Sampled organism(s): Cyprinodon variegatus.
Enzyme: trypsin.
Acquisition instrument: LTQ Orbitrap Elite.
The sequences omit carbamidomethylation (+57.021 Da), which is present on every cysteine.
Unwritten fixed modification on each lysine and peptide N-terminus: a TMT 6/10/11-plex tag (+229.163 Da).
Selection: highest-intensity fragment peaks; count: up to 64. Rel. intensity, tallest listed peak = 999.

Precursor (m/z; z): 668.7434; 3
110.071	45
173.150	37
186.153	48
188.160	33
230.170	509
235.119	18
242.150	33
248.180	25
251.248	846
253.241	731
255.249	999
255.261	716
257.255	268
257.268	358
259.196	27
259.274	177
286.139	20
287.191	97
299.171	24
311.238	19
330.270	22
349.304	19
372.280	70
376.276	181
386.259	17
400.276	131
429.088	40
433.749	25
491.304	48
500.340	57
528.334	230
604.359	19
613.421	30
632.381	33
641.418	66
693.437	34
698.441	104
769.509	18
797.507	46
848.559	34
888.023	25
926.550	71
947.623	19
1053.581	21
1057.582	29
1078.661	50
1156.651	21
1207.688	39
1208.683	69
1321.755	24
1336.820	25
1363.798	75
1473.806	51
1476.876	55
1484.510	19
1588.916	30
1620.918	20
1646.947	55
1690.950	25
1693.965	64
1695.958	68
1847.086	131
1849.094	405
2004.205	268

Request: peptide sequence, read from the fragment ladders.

Precursor: m/z 668.7434; charge: 3+; neutral mass: 2003.208 Da.

From a start of water plus a proton (19.018), the y ions read from the C-terminal end:
y1 376.276: +357.258 = K(+229.16)
y2 491.304: +115.028 = D
y3 848.559: +357.255 = K(+229.16)
y4 947.623: +99.064 = V
y5 1078.661: +131.038 = M
y ion 1363.798: +285.137 = possibly E + R, or V + W
y ion 1476.876: +113.078 = L/I
Last y ion to MH+: 527.34 = a gap that this step does not resolve

b series, read from the N-terminus, starting from a proton (1.007):
b1 287.191: +286.184 = G with the terminal +229.16
b2 400.276: +113.085 = L/I
b3 528.334: +128.058 = Q
b4 641.418: +113.084 = L/I
b5 698.441: +57.023 = G
b6 797.507: +99.066 = V
b7 926.550: +129.043 = E
b8 1057.582: +131.032 = M
b9 1156.651: +99.069 = V
How far from the last b ion to MH+ minus water? 829.55 = a gap that this step does not resolve

The peptide comes out as GLQIGVEMVKDK, calculated mass 2003.206 Da. These steps cannot tell L from I.

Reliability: very high, 99%
Interpreted peaks: [(230.170, "cleaved tag"), (259.196, "a1"), (287.191, "b1"), (372.280, "a2"), (376.276, "y1"), (400.276, "b2"), (491.304, "y2"), (500.340, "a3"), (528.334, "b3"), (604.359, "y6^2"), (613.421, "a4"), (641.418, "b4"), (698.441, "b5"), (769.509, "a6"), (797.507, "b6"), (848.559, "y3"), (926.550, "b7"), (947.623, "y4"), (1057.582, "b8"), (1078.661, "y5"), (1156.651, "b9"), (1363.798, "y8"), (1476.876, "y9"), (2004.205, "prec")]